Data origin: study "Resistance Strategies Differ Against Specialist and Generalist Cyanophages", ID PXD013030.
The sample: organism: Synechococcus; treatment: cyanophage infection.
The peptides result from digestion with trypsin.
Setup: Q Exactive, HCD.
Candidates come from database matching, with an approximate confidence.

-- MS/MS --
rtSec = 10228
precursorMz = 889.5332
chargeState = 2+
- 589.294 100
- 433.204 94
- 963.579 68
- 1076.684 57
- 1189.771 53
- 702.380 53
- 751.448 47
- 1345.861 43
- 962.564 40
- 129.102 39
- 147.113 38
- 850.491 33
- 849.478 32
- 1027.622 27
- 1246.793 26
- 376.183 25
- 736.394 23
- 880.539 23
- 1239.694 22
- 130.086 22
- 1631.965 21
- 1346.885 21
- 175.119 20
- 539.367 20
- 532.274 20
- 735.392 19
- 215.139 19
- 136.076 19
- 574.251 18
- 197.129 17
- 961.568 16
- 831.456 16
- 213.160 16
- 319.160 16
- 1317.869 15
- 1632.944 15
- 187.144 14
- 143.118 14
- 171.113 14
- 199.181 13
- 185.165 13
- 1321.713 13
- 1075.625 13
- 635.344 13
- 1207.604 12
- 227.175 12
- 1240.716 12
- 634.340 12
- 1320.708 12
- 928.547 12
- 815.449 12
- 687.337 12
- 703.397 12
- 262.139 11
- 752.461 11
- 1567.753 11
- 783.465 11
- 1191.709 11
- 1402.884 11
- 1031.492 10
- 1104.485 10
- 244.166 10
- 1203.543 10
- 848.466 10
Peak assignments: y1 = 147.113, y2 = 262.139, y3 = 319.160, y4 = 376.183, y5 = 433.204, y6 = 532.274, y7 = 589.294, y8 = 702.380, y10 = 928.547, y11 = 1027.622, y13 = 1239.694, b2 = 213.160, b5 = 539.367, b7 = 751.448, b10 = 1076.684, b11 = 1189.771, b12 = 1246.793, b13 = 1345.861, b14 = 1402.884, b17 = 1631.965, y1-18 = 129.102, y1-17 = 130.086, a2 = 185.165, a13 = 1317.869, int. LG-28 = 143.118, int. LG = 171.113, int. LL-28 = 199.181, int. LL = 227.175
Ranking:
#1 VLLGRPDVLIIGVGGGDK: 99%
Mass error: +3.2 ppm; Bond coverage: 12 of 17; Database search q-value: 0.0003; Neutral mass: 1777.052 Da